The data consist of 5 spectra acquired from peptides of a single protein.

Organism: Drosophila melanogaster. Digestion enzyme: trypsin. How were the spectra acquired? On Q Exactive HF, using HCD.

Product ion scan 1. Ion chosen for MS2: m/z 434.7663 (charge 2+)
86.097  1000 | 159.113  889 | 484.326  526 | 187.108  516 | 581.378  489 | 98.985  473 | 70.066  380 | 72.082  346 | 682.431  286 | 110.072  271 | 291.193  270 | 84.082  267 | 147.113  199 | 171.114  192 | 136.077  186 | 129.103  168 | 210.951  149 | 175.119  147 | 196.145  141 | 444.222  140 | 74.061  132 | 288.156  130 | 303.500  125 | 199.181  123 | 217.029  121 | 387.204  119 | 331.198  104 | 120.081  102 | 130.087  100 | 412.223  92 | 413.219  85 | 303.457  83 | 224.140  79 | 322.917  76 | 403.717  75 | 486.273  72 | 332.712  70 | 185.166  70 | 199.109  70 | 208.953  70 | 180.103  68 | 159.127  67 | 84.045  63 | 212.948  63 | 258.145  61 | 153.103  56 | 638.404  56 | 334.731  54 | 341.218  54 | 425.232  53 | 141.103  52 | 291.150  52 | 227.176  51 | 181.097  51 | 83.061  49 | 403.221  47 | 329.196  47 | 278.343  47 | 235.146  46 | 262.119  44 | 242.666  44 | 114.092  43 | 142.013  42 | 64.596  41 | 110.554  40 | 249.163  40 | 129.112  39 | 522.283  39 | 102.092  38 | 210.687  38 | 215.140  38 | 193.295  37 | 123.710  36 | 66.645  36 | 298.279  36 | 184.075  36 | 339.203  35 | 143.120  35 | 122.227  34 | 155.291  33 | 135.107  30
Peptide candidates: {"SVTPPLVR": 0.85}
Peaks accounted for: [(175.119, "y1"), (484.326, "y4"), (242.666, "y4(2+)"), (581.378, "y5"), (291.193, "y5(2+)"), (682.431, "y6"), (187.108, "b2"), (288.156, "b3"), (332.712, "y6-18(2+)"), (159.113, "a2"), (171.114, "int(TP-28)"), (181.097, "int(TP-18)"), (199.109, "int(TP)"), (70.066, "imm(P)"), (72.082, "imm(V)"), (74.061, "imm(T)"), (86.097, "imm(L/I)")]

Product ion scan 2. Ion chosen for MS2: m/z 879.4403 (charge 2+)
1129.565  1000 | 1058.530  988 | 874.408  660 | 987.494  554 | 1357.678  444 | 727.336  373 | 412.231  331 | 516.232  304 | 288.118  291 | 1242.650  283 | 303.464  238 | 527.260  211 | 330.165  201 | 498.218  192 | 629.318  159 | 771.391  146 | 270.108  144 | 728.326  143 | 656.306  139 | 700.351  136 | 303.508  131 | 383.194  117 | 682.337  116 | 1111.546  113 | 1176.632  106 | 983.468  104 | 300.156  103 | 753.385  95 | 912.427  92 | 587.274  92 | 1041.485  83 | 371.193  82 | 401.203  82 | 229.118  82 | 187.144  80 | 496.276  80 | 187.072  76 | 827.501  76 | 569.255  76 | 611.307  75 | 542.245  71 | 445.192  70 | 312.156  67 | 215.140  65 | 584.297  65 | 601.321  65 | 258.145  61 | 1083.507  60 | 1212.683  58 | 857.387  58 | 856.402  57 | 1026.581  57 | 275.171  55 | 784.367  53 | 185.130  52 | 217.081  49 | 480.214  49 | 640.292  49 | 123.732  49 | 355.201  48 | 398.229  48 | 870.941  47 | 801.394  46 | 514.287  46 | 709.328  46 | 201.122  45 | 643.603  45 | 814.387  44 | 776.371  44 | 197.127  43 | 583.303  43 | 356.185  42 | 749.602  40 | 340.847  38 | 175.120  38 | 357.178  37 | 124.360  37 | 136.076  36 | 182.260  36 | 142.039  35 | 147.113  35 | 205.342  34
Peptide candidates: {"ADTLDLAALFAEDHQK": 0.99}
Peaks accounted for: [(147.113, "y1"), (275.171, "y2"), (412.231, "y3"), (527.260, "y4"), (656.306, "y5"), (727.336, "y6"), (874.408, "y7"), (987.494, "y8"), (1058.530, "y9"), (1129.565, "y10"), (1242.650, "y11"), (1357.678, "y12"), (187.072, "b2"), (288.118, "b3"), (401.203, "b4"), (516.232, "b5"), (629.318, "b6"), (700.351, "b7"), (771.391, "b8"), (258.145, "y2-17"), (709.328, "y6-18"), (856.402, "y7-18"), (857.387, "y7-17"), (1111.546, "y10-18"), (270.108, "b3-18"), (383.194, "b4-18"), (498.218, "b5-18"), (611.307, "b6-18"), (682.337, "b7-18"), (753.385, "b8-18"), (601.321, "a6"), (185.130, "int(LA)"), (187.144, "int(TL-28)"), (197.127, "int(TL-18)"), (201.122, "int(LD-28)"), (215.140, "int(TL)"), (217.081, "int(DT)"), (229.118, "int(LD)"), (300.156, "int(DLA)"), (312.156, "int(DTL-18)"), (330.165, "int(DTL)"), (371.193, "int(DLAA)"), (445.192, "int(DTLD)")]

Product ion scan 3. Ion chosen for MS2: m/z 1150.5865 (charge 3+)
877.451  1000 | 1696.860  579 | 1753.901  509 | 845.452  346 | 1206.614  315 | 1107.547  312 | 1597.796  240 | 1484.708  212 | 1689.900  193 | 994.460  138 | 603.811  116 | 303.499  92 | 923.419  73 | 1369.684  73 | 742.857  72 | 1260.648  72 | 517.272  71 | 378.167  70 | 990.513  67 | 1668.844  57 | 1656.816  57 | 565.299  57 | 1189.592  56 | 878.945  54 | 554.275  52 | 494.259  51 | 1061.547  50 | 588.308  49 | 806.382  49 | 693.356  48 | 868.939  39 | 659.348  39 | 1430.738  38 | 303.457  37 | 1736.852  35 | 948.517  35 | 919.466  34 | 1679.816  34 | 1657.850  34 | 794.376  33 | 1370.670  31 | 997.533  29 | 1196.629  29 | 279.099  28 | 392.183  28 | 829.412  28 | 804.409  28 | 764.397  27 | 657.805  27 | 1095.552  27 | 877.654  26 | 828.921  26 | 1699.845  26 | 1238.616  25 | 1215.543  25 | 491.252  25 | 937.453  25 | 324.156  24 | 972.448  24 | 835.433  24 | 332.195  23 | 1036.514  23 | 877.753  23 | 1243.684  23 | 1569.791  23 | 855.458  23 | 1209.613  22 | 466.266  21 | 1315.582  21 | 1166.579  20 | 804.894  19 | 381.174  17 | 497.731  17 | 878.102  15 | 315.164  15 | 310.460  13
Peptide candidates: {"AVVENGSHEALVYDLVPPEGIAQAALM[Oxidation]AAGGANAK": 0.99}
Peaks accounted for: [(332.195, "y3"), (517.272, "y6"), (588.308, "y7"), (659.348, "y8"), (806.382, "y9"), (919.466, "y10"), (990.513, "y11"), (1061.547, "y12"), (1189.592, "y13"), (1260.648, "y14"), (1430.738, "y16"), (1656.816, "y18"), (828.921, "y18(2+)"), (1753.901, "y19"), (877.451, "y19(2+)"), (794.376, "b8"), (923.419, "b9"), (994.460, "b10"), (497.731, "b10(2+)"), (1107.547, "b11"), (554.275, "b11(2+)"), (1206.614, "b12"), (603.811, "b12(2+)"), (1369.684, "b13"), (1484.708, "b14"), (742.857, "b14(2+)"), (1597.796, "b15"), (1696.860, "b16"), (1095.552, "b21(2+)"), (315.164, "y3-17"), (1689.900, "y19-64"), (1736.852, "y19-17"), (845.452, "y19-64(2+)"), (868.939, "y19-17(2+)"), (1679.816, "b16-17"), (937.453, "b18-17(2+)"), (1569.791, "a15"), (279.099, "int(YD)"), (324.156, "int(PPE)"), (378.167, "int(VYD)"), (392.183, "int(YDL)"), (491.252, "int(LVYD)"), (494.259, "int(PPEGI)"), (565.299, "int(PPEGIA)")]

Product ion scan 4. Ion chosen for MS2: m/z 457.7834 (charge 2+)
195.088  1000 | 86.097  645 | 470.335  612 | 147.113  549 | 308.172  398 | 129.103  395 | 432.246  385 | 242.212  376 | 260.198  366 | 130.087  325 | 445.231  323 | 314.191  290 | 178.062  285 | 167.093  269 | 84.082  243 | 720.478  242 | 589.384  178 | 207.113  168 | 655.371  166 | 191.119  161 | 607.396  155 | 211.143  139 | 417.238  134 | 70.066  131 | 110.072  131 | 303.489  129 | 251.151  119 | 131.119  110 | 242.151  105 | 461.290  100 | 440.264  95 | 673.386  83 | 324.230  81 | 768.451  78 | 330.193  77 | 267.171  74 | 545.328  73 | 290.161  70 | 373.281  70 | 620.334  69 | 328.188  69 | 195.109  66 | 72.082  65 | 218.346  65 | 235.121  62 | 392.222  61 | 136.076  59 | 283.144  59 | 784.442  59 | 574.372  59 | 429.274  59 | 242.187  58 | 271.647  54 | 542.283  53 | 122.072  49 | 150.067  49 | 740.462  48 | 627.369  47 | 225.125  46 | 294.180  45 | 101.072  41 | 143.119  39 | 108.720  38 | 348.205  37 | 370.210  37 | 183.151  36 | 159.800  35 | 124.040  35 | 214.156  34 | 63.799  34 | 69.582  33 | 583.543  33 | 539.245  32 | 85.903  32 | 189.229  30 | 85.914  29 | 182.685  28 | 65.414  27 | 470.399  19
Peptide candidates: {"GHLHPLLK": 0.99}
Peaks accounted for: [(147.113, "y1"), (260.198, "y2"), (373.281, "y3"), (470.335, "y4"), (607.396, "y5"), (720.478, "y6"), (429.274, "y7(2+)"), (195.088, "b2"), (308.172, "b3"), (445.231, "b4"), (542.283, "b5"), (271.647, "b5(2+)"), (655.371, "b6"), (328.188, "b6(2+)"), (768.451, "b7"), (129.103, "y1-18"), (130.087, "y1-17"), (242.187, "y2-18"), (290.161, "b3-18"), (167.093, "a2"), (417.238, "a4"), (740.462, "a7"), (183.151, "int(PL-28)"), (211.143, "int(PL)"), (235.121, "int(HP)"), (251.151, "int(HL)"), (324.230, "int(PLL)"), (348.205, "int(LHP)"), (461.290, "int(LHPL)"), (70.066, "imm(P)"), (84.082, "imm(K-17)"), (86.097, "imm(L/I)"), (110.072, "imm(H)")]

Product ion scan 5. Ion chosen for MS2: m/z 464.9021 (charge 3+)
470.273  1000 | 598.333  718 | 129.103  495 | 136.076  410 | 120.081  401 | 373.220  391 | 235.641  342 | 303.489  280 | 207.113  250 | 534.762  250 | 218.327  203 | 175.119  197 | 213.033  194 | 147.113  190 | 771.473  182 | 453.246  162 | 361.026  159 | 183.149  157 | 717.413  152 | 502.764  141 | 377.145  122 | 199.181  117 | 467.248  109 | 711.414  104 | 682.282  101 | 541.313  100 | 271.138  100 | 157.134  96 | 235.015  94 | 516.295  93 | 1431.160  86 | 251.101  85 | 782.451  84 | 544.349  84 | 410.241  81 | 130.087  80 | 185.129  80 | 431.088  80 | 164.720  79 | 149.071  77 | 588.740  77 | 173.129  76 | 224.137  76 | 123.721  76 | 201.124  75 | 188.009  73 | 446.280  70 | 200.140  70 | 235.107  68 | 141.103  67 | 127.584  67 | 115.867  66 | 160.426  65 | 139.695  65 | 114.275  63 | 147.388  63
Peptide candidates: {"AYNFDALGAPPTR": 0.99}
Peaks accounted for: [(175.119, "y1"), (373.220, "y3"), (470.273, "y4"), (235.641, "y4(2+)"), (541.313, "y5"), (598.333, "y6"), (711.414, "y7"), (782.451, "y8"), (235.107, "b2"), (682.282, "b6"), (453.246, "y4-17"), (207.113, "a2"), (157.134, "int(AL-28)"), (185.129, "int(AL)"), (377.145, "int(NFD)"), (120.081, "imm(F)"), (136.076, "imm(Y)")]

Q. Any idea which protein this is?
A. Phenylalanine--tRNA ligase alpha subunit (alpha-PheRS, Q9W3J5).

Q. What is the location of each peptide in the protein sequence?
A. ADTLDLAALFAEDHQK (19-34), AVVENGSHEALVYDLVPPEGIAQAALMAAGGANAK (67-101), SVTPPLVR (118-125), AYNFDALGAPPTR (208-220), GHLHPLLK (221-228).

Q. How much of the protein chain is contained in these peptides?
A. 16%, that is 80 of 498 residues.